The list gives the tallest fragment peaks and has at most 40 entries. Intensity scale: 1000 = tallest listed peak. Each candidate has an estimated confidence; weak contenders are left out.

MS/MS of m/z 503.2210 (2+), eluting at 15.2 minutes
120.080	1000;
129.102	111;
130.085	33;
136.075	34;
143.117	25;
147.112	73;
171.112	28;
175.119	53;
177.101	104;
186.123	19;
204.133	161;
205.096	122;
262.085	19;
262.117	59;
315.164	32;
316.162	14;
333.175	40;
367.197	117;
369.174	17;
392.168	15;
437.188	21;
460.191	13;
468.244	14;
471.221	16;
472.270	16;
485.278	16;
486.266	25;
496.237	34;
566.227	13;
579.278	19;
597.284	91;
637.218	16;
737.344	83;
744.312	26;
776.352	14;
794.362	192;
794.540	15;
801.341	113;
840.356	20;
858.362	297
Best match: FGGM(+15.99)TEYGK
Chance of being right: 0.99
Modified residues: oxidation on M4 | Formula: C44H64N10O15S | Calculated mass: 1004.4273 Da | Protein match: Host cell factor homolog hcf-1 (hcf-1, G5EC23) | Residues: 108-116
Annotation: immonium F = 120.080; y8 = 858.362; y8-CH4SO = 794.362; y2 = 204.133; b2 = 205.096; y3 = 367.197; y7 = 801.341; y1-H2O = 129.102; a2 = 177.101; y5 = 597.284; y7-CH4SO = 737.344; y1 = 147.112; b3 = 262.117; y4 = 496.237; immonium Y = 136.075; y1-NH3 = 130.085; y6 = 744.312; y8-H2O = 840.356; int(GGM(+15.99)) = 262.085; y5-H2O = 579.278; y2-H2O = 186.123; precursor-CH4SO++ = 471.221; y7-H2O++ = 392.168

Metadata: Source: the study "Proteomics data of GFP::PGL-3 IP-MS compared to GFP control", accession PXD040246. organism=Caenorhabditis elegans. Recorded for this sample: material: embryos; treatment: heat stress (26 °C); extract: GFP-Trap immunoprecipitation. Digest: trypsin. The peptide ions were fragmented by HCD; the mass spectrometer was Orbitrap Exploris 480.